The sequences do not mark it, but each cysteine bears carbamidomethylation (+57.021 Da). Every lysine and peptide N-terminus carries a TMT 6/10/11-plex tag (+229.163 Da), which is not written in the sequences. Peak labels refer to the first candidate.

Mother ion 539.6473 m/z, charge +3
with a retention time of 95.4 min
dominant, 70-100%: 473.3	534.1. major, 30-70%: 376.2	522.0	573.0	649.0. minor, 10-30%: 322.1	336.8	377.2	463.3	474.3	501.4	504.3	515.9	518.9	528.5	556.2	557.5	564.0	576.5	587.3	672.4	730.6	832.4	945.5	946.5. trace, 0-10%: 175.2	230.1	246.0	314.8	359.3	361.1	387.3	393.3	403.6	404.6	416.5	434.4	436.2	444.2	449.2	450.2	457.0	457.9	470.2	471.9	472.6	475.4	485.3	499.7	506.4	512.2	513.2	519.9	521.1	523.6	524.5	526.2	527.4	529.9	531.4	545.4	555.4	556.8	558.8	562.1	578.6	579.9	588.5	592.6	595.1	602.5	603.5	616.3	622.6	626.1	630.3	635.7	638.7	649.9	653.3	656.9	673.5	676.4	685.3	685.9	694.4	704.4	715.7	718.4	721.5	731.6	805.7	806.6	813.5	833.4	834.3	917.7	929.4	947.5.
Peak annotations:
336.8,b5 2+
376.2,y1
377.2,y1 13C
473.3,y2 or b3
515.9,b8 2+
564.0,b9-H2O 2+ or y8-H2O 2+
573.0,y8 2+ or b9 2+
587.3,y3
672.4,b5
673.5,b5 13C
718.4,y4
945.5,y6
946.5,y6 13C
Proposed sequence: AATAQNIMNPK 30% or WEAIREASRLR with an M+1 precursor 20% or other 50%
Observed mass: 1615.920 Da

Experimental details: The sample material stems from Homo sapiens. Enzymatic digestion was performed using trypsin. MS2 spectra: CID, acquired on Orbitrap Fusion. Expect fragment mass errors of up to 0.5 m/z.